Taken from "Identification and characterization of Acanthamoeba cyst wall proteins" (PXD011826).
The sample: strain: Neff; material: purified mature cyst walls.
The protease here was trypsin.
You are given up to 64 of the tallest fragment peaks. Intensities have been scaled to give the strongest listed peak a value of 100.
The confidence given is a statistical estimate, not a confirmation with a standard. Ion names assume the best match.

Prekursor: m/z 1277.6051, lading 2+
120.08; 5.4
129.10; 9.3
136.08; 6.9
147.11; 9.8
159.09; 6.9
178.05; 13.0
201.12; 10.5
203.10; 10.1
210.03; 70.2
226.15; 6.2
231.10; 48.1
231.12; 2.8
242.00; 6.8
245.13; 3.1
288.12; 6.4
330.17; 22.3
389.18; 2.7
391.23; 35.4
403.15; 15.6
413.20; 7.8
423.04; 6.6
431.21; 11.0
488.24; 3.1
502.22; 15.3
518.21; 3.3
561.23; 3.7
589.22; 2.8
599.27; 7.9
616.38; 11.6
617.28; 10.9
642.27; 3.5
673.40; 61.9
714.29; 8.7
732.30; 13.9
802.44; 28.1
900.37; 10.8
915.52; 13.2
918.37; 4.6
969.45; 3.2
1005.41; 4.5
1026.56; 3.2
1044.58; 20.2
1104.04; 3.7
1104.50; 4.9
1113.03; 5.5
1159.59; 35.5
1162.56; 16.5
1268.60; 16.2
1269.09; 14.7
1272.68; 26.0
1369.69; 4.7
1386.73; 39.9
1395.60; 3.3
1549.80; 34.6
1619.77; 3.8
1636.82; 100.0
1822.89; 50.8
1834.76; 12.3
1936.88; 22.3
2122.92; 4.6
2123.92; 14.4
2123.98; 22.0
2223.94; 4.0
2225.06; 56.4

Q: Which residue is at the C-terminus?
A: Residue: lysine (K).

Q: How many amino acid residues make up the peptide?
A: It has 22 residues.

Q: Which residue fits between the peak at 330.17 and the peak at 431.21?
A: Between the peaks lies a gap of 101.04, matching threonine (T), for which the residue mass is 101.05.

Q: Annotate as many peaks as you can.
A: y14 (1636.82), y6 (673.40), y19 (2225.06), y15 (1822.89), b2 (231.10), y12 (1386.73), y10 (1159.59), y3 (391.23), y13 (1549.80), y7 (802.44), y11 (1272.68), b3 (330.17), y18 (2123.98), y9 (1044.58), y20++ (1162.56), prec-H2O++ (1268.60), internal TGED (403.15), prec-NH3++ (1269.09), b7 (732.30), y8 (915.52), y5 (616.38), b4 (431.21), b6 (617.28), b8-H2O (900.37), internal VT (201.12), a2 (203.10), y1 (147.11), y1-H2O (129.10), b7-H2O (714.29), b6-H2O (599.27), b4-H2O (413.20), Imm-W (159.09), Imm-Y (136.08), internal TGE (288.12), internal PK (226.15), y19++ (1113.03), Imm-F (120.08), y19-NH3++ (1104.50), y12-NH3 (1369.69), b8 (918.37), b9 (1005.41), y14-NH3 (1619.77), y19-H2O++ (1104.04), b12 (1395.60), y16++ (969.45), y9-H2O (1026.56), b5 (488.24), internal PF (245.13)

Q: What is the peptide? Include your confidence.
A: TEVTGEDWSYNLDEIEGPKPFK
Match confidence: 0.99

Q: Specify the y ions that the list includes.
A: y1, y3, y5, y6, y7, y8, y9, y10, y11, y12, y13, y14, y15, y16, y18, y19 and y20.

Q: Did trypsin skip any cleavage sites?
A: Zero missed sites.

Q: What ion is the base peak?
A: m/z: 1636.82 | Ion: y14 | Description: the last 14 residues (SYNLDEIEGPKPFK), charge 1+